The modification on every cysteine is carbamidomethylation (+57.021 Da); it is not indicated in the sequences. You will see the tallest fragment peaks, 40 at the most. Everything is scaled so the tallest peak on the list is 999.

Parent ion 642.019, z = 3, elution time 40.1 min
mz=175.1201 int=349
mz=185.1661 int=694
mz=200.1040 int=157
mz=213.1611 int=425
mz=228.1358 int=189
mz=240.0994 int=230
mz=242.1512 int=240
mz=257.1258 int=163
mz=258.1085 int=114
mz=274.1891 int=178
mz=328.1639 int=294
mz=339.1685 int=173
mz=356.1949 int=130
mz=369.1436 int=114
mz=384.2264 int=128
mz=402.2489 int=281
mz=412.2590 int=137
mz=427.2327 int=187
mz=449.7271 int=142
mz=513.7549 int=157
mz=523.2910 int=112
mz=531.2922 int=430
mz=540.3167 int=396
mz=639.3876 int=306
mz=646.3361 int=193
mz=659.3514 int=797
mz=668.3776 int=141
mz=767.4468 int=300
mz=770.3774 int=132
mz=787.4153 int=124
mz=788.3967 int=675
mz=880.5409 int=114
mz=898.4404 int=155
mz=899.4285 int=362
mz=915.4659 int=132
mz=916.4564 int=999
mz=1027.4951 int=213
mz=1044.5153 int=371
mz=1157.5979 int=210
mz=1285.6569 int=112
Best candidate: VIAQQVQLQQQ[Deamidated]QEQVR 85% or VIAQQVQLQQ[Deamidated]QQEQVR 10%
The fragments leave the site open.
Mods: deamidation on Q11 | Matched intensity: 87% | Bond coverage: 13 of 15 | Protein: Transcription factor AP-4 (TFAP4, Q01664) | Position in protein: 190-205 | Measured neutral mass: 1923.035 Da | Order taken from the database: V1-I2, A3-Q4
Assigned peaks (first sequence):
916.4564,y7
659.3514,y5
185.1661,a2
788.3967,y6
531.2922,y4
213.1611,b2
540.3167,b5
1044.5153,y8
899.4285,y7-NH3
175.1201,y1
639.3876,b6
767.4468,b7
328.1639,internal AQQ
402.2489,y3
242.1512,internal QL
1027.4951,y8-NH3
1157.5979,y9
228.1358,internal QV
427.2327,internal AQQV
274.1891,y2
257.1258,internal QQ
200.1040,internal AQ
513.7549,y8-H2O++
898.4404,y7-H2O
449.7271,y7-H2O++
412.2590,b4
770.3774,y6-H2O
356.1949,internal QQV
258.1085,internal QQ[Deamidated]
1285.6569,y10
523.2910,b5-NH3

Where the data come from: Species sampled: Homo sapiens. The enzyme used for digestion was trypsin. Fragmentation type: HCD.